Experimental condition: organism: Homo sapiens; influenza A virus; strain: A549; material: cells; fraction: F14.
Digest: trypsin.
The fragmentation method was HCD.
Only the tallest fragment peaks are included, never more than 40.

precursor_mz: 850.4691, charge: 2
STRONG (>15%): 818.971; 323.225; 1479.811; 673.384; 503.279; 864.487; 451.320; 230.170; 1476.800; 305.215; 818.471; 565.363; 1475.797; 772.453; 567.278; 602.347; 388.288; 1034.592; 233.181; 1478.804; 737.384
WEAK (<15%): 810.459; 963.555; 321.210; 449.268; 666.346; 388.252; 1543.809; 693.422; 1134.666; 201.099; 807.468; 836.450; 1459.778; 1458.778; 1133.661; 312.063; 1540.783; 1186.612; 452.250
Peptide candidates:
1. (tmtpro)-M(ox)DVAVGNQNK(tmtpro): near certain
Molecular formula: C59[13C]14H124N16[15N]4O23S; Share of listed intensity explained: 48%; Bonds covered: 9 of 9; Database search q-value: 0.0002; Protein match: [F-actin]-monooxygenase MICAL3 (MICAL3, Q7RTP6); Protein's organism: Homo sapiens; Precursor neutral mass: 1698.924 Da; Order not fixed by the main ion series: none
Annotation: 451.320 y1 +K(tmtpro), 565.363 y2 +N, 693.422 y3 +Q, 807.468 y4 +N, 864.487 y5 +G, 963.555 y6 +V, 1034.592 y7 +A, 1133.661 y8 +V, 452.250 b1 +(tmtpro)-M(ox), 567.278 b2 +D, 666.346 b3 +V, 737.384 b4 +A, 836.450 b5 +V, 503.279 b2-CH4SO, 602.347 b3-CH4SO, 673.384 b4-CH4SO, 772.453 b5-CH4SO, 818.471 prec-CH4SO++, 305.215 whole tag, 1134.666 y8 M+1